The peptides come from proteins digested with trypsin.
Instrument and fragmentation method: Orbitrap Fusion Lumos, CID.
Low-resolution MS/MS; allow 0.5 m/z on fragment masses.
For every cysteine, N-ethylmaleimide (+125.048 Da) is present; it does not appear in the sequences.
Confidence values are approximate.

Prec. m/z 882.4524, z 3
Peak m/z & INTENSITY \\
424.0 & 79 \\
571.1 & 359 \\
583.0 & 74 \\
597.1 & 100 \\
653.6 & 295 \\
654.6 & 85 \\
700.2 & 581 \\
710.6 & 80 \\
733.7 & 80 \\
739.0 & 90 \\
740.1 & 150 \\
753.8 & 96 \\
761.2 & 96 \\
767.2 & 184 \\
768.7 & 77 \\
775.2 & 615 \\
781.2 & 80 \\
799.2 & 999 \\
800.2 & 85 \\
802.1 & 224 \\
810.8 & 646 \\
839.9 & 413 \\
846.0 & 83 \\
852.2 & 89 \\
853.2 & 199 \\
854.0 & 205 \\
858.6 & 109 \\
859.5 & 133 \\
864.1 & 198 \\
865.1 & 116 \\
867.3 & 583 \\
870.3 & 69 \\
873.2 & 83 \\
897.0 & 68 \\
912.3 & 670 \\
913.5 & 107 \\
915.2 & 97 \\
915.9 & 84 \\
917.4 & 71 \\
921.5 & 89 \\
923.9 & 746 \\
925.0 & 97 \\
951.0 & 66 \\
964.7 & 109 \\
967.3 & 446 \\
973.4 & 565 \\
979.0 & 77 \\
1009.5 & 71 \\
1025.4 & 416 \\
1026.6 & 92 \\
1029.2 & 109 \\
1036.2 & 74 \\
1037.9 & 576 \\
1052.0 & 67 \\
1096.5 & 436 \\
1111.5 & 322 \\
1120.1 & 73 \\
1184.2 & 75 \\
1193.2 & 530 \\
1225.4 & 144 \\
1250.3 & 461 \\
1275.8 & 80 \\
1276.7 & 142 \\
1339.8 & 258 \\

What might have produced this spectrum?
LPERDEINPEINEALIVEFYNK
Confidence in the match: confident, 99%

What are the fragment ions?
424.0: y3; 571.1: y4; 583.0: a5; 597.1: b10++; 653.6: b11++; 700.2: y5; 710.6: b12++; 740.1: b6; 775.2: b13++; 781.2: y6-H2O; 799.2: y6; 800.2: y6 isotope; 810.8: b14++; 839.9: y14++; 853.2: b7; 867.3: b15++; 897.0: y15++; 912.3: y7; 913.5: y7 isotope; 923.9: b16++; 967.3: b8; 973.4: b17++; 1025.4: y8; 1026.6: y8 isotope; 1037.9: b18++; 1096.5: y9; 1111.5: b19++; 1193.2: b20++; 1225.4: y10; 1250.3: b21++

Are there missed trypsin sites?
Yes: after R4 (1 in all).

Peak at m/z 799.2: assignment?
Peak m/z 799.2 -> y6: the last 6 residues (VEFYNK), charge 1+.

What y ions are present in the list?
y3, y4, y5, y6, y7, y8, y9, y10, y14 and y15.

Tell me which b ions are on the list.
b6, b7, b8, b10, b11, b12, b13, b14, b15, b16, b17, b18, b19, b20 and b21.